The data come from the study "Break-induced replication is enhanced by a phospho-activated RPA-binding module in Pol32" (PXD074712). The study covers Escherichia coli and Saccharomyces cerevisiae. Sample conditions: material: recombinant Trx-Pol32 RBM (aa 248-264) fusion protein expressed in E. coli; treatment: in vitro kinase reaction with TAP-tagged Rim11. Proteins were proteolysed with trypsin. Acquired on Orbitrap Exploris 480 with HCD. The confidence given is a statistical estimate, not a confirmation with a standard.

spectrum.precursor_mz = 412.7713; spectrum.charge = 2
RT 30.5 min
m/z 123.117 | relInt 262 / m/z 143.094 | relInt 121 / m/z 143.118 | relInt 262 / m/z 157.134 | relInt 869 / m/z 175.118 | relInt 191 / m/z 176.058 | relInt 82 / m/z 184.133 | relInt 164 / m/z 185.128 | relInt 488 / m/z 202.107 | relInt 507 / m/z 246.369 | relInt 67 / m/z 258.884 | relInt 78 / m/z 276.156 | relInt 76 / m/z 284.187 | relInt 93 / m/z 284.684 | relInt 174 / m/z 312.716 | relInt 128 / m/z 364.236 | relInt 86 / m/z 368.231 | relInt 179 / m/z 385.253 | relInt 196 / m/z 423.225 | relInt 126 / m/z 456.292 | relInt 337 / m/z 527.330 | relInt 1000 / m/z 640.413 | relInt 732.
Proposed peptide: ALIAAPLR
Confidence: 99%
Mods: none
Calculated mass: 823.5280 Da
Mass error: +0.1 ppm
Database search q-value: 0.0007
Source protein: UDP-N-acetylglucosamine--N-acetylmuramyl-(pentapeptide) pyrophosphoryl-undecaprenol N-acetylglucosamine transferase (murG, Q8X9Y8)
Protein positions: 72-79
Measured neutral mass: 823.528 Da
Matched peaks: [(175.118, "y1"), (385.253, "y3"), (456.292, "y4"), (527.330, "y5"), (640.413, "y6"), (185.128, "b2"), (368.231, "y3-NH3"), (157.134, "a2")]